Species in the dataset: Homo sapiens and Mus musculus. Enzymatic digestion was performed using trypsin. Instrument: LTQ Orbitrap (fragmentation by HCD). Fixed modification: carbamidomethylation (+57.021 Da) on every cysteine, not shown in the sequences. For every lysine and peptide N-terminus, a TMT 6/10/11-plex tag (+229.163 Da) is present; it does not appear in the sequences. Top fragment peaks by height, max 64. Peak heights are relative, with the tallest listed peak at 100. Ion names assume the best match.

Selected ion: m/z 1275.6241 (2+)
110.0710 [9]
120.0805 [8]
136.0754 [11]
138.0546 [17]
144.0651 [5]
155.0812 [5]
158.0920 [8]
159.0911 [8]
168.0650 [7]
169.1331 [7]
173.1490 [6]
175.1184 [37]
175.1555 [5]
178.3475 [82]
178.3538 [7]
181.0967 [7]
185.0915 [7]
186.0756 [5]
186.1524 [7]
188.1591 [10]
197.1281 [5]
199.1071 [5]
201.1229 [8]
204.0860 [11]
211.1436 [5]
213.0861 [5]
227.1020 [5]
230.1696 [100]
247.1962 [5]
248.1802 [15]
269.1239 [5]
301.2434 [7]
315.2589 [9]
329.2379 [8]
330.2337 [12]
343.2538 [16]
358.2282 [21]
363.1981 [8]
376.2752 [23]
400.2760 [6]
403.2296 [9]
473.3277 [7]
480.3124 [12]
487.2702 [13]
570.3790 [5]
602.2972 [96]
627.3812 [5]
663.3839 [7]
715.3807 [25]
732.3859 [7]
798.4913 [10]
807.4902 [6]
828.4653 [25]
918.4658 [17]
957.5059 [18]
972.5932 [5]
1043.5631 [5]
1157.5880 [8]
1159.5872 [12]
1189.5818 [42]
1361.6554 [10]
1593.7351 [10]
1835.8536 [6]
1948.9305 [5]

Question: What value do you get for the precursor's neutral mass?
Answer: Neutral mass: 2549.234 Da; formula: (m/z − 1.00728) × 2.

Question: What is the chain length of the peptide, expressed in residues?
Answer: The peptide has 20 residues.

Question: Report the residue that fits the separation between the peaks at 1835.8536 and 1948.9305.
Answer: The observed gap, 113.0769, agrees with the residue mass of leucine or isoleucine (L/I), 113.0841.

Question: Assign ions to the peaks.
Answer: 230.17 whole tag; 602.30 b3; 1189.58 y10; 175.12 y1; 715.38 b4; 828.47 b5; 358.23 b1; 957.51 b6; 918.47 y7; 487.27 b2; 330.23 a1; 1593.74 y14; 1361.66 b10; 403.23 y3; 201.12 int. SL; 159.09 immonium W; 158.09 y1-NH3; 732.39 y6; 1835.85 y16; 1948.93 y17

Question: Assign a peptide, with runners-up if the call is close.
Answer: QEDILESTTDAAEWSLEVER - 99%

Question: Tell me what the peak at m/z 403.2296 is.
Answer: m/z 403.2296 is identified as y3, representing the last 3 residues (VER), charge 1+.